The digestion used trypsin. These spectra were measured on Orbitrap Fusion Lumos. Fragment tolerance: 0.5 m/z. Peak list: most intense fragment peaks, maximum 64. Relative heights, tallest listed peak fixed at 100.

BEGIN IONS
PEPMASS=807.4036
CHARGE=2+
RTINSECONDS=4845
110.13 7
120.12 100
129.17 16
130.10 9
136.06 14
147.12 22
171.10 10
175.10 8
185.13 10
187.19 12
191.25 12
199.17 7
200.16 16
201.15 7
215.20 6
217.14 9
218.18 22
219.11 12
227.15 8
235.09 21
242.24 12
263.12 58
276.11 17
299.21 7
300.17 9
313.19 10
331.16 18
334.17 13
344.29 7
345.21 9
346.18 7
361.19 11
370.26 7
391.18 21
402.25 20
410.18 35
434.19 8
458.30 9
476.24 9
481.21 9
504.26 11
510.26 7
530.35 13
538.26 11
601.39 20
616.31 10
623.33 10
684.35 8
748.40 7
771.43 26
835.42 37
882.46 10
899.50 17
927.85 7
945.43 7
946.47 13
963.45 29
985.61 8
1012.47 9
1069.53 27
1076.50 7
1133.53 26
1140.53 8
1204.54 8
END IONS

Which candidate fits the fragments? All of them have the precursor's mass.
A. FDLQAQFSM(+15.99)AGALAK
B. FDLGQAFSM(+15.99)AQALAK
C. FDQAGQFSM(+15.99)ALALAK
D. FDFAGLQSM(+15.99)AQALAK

D, i.e. FDFAGLQSM(+15.99)AQALAK.

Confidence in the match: near certain
Peaks accounted for: 129.17: y1-18 | 147.12: y1 | 200.16: y2-18 | 218.18: y2 | 235.09: a2 | 263.12: b2 | 313.19: y3-18 | 331.16: y3 | 402.25: y4 | 410.18: b3 | 481.21: b4 | 510.26: a5 | 530.35: y5 | 538.26: b5 | 601.39: y6 | 623.33: a6 | 748.40: y7 | 835.42: y8 | 945.43: y9-18 | 946.47: y9-17 | 963.45: y9 | 1076.50: y10 | 1133.53: y11 | 1204.54: y12